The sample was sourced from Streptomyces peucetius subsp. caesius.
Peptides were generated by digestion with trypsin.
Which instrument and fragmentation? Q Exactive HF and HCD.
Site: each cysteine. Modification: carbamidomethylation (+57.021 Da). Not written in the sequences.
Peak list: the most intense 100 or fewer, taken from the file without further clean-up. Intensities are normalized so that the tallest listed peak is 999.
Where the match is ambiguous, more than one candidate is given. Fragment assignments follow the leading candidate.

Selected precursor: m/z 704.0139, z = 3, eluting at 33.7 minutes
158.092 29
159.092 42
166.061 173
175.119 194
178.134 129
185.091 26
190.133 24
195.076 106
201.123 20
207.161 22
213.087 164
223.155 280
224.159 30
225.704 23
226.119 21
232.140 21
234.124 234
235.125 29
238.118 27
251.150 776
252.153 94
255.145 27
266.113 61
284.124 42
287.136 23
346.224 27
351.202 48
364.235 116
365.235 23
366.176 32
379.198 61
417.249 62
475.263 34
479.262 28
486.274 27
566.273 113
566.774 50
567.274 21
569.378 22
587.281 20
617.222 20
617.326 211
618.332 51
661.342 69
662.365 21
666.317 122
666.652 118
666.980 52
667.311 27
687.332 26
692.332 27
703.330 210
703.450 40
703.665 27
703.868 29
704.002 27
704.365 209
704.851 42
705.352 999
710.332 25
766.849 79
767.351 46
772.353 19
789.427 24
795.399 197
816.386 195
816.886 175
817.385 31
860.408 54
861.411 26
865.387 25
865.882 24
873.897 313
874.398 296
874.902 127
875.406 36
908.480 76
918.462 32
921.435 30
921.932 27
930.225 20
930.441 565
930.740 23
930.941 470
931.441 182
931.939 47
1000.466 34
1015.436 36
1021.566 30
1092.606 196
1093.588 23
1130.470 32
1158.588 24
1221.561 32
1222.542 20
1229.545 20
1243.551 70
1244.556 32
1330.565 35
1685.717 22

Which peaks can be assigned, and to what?
* 251.150 = b(2)
* 930.441 = y(16) 2+
* 930.941 = y(16) 2+ iso1
* 873.897 = y(15) 2+
* 874.398 = y(15) 2+ iso1
* 223.155 = a(2)
* 617.326 = y(5)
* 816.386 = y(14) 2+
* 175.119 = y(1)
* 931.441 = y(16) 2+ iso2
* 816.886 = y(14) 2+ iso1
* 874.902 = y(15) 2+ iso2
* 666.317 = y(17) 3+
* 666.652 = y(17) 3+ iso1
* 364.235 = b(3)
* 566.273 = y(9) 2+
* 252.153 = b(2) iso1
* 766.849 = y(13) 2+
* 417.249 = y(3)
* 860.408 = y(7)
* 666.980 = y(17) 3+ iso2
* 618.332 = y(5) iso1
* 566.774 = y(9) 2+ iso1
* 931.939 = y(16) 2+ iso3
* 767.351 = y(13) 2+ iso1
* 875.406 = y(15) 2+ iso3
* 366.176 = HID internal
* 817.385 = y(14) 2+ iso2
* 921.435 = y(16)-H2O 2+
* 224.159 = a(2) iso1
* 158.092 = y(1)-NH3
* 479.262 = b(4)
* 667.311 = y(17) 3+ iso3
* 921.932 = y(16)-H2O 2+ iso1
* 346.224 = b(3)-H2O
* 861.411 = y(7) iso1
* 865.387 = y(15)-NH3 2+
* 865.882 = y(15)-NH3 2+ iso1
* 365.235 = b(3) iso1
* 287.136 = y(2)-NH3
* 567.274 = y(9) 2+ iso2
* 1229.545 = y(10)-NH3

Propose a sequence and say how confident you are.
- LHIDVNATDRDQDAELER | 0.99